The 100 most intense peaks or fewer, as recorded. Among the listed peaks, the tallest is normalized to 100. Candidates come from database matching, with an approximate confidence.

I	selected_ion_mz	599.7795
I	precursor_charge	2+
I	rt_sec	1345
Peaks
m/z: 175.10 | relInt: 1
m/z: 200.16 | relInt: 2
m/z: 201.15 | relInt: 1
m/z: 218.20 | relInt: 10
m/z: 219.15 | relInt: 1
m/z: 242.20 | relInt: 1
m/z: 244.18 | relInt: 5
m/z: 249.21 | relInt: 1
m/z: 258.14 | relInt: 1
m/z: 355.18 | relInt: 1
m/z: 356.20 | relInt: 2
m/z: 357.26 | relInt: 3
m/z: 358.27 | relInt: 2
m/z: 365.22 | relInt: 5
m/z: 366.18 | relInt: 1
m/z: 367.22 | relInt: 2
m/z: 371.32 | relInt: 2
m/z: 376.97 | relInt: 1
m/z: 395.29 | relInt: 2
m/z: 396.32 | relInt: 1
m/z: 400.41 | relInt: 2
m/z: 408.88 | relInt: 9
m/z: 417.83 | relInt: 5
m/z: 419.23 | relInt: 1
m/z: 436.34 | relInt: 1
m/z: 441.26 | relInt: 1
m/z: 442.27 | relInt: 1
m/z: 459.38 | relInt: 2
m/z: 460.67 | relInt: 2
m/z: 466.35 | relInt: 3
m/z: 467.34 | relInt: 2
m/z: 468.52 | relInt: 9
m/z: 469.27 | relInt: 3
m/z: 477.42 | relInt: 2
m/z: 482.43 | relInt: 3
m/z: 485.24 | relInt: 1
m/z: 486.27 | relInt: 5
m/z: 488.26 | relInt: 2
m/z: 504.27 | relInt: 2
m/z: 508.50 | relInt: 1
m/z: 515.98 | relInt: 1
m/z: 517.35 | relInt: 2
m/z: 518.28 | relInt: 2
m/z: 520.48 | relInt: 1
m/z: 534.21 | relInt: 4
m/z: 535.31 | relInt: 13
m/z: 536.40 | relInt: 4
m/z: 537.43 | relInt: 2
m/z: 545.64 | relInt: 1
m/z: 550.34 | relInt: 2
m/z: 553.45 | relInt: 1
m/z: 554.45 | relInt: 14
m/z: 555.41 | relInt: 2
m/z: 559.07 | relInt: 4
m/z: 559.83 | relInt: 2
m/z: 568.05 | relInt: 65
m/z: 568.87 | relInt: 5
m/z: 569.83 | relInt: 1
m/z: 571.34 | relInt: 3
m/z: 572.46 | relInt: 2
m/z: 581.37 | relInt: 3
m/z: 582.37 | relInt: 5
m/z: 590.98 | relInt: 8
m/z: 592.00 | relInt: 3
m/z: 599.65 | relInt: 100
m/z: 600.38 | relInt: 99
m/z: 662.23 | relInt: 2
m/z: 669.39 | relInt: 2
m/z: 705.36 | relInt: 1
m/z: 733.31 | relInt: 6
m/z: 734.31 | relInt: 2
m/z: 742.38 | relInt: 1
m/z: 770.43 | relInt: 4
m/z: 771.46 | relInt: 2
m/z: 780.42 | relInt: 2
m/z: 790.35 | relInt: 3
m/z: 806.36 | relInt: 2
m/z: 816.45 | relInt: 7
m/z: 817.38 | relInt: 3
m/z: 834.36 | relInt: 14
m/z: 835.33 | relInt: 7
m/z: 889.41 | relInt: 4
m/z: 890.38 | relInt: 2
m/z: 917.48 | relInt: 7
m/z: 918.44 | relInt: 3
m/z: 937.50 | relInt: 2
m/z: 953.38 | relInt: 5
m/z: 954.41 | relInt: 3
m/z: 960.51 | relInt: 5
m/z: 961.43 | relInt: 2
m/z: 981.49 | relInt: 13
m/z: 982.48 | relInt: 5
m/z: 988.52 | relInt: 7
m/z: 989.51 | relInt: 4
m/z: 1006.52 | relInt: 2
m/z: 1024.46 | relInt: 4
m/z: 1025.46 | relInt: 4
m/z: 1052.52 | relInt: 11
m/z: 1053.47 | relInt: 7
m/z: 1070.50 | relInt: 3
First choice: M(ox)DRENATFAK, 99%
Matched intensity: 19%; Bonds covered: 6 of 9; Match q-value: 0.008; Observed mass: 1197.544 Da
Peak labels:
* 200.16 = y2-H2O
* 218.20 = y2
* 365.22 = y3
* 366.18 = y3 iso1
* 408.88 = b7-H2O^2+
* 419.23 = b3
* 466.35 = y4
* 590.98 = parent-H2O^2+
* 662.23 = b5
* 705.36 = a6
* 733.31 = b6
* 734.31 = b6 iso1
* 780.42 = y7
* 816.45 = b7-H2O
* 834.36 = b7
* 835.33 = b7 iso1
* 981.49 = b8
* 982.48 = b8 iso1
* 1052.52 = b9
* 1053.47 = b9 iso1

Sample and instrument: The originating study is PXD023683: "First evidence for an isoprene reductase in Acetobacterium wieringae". Sample details: organism: enrichment culture (Acetobacterium wieringae and Comamonas sp.); material: cells; medium: H2/bicarbonate minimal medium; treatment: isoprene; time: 10 days. The enzyme used for digestion was trypsin. How were the spectra acquired? On Orbitrap Fusion Lumos, using HCD. Fragment tolerance: 0.5 m/z.